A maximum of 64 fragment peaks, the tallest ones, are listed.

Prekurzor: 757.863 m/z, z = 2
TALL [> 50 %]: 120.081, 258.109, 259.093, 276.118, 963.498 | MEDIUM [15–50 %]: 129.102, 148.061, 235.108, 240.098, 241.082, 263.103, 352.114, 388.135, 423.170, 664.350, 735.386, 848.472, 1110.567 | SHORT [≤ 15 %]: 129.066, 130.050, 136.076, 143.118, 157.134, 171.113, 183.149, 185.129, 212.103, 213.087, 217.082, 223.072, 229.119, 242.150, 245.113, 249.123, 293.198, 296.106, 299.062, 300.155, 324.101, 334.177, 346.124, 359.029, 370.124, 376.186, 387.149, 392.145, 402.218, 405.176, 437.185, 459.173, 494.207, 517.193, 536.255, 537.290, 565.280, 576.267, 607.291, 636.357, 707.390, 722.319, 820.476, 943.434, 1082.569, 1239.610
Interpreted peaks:
| m/z | ion |
|---|---|
| 148.061 | y1 +E |
| 276.118 | y2 +Q |
| 402.218 | b3 +KLC[Carbamidomethyl] |
| 565.280 | b4 +Y |
| 664.350 | b5 +V |
| 735.386 | b6 +A |
| 848.472 | b7 +L |
| 963.498 | b8 +D |
| 1110.567 | b9 +F |
| 1239.610 | b10 +E |
| 130.050 | y1-H2O |
| 258.109 | y2-H2O |
| 259.093 | y2-NH3 |
| 387.149 | y3-H2O |
| 388.135 | y3-NH3 |
| 537.290 | a4 |
| 636.357 | a5 |
| 707.390 | a6 |
| 820.476 | a7 |
| 1082.569 | a9 |
| 143.118 | int(VA-CO) |
| 157.134 | int(AL-CO) |
| 171.113 | int(VA) |
| 185.129 | int(AL) |
| 229.119 | int(LD) |
| 235.108 | int(DF-CO) |
| 263.103 | int(DF) |
| 296.106 | int(C[Carbamidomethyl]Y-CO) |
| 300.155 | int(ALD) |
| 324.101 | int(C[Carbamidomethyl]Y) |
| 334.177 | int(YVA) |
| 376.186 | int(LDF) |
| 392.145 | int(DFE) |
| 405.176 | int(FEQ) |
| 423.170 | int(C[Carbamidomethyl]YV) |
| 437.185 | int(LC[Carbamidomethyl]Y) |
| 494.207 | int(C[Carbamidomethyl]YVA) |
| 536.255 | int(LC[Carbamidomethyl]YV) |
| 120.081 | imm F |
| 136.076 | imm Y |
Assignment: KLC[Carbamidomethyl]YVALDFEQE
Confidence: secure
Alternatives: none found
Calculated monoisotopic mass: 1513.7123 Da | Order not fixed by the main ion series: K1-C3

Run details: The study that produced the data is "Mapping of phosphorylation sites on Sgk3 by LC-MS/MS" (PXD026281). Sample species: Homo sapiens. The study maps phosphorylation sites on recombinant human Sgk3 kinase purified from two expression hosts, insect Sf9 cells and human HEK 293T cells, to check stimulation loop, turn motif and hydrophobic motif phosphorylation. Each purified protein was digested with GluC and analysed by LC-MS/MS. The sample: strain: HEK 293T cells (expression host); material: purified recombinant Sgk3 protein; extract: GluC digest. Digestion protease: Glu-C. The spectra were recorded on Q Exactive. Processing: isotope clusters collapsed and converted to charge 1; other peaks left as measured.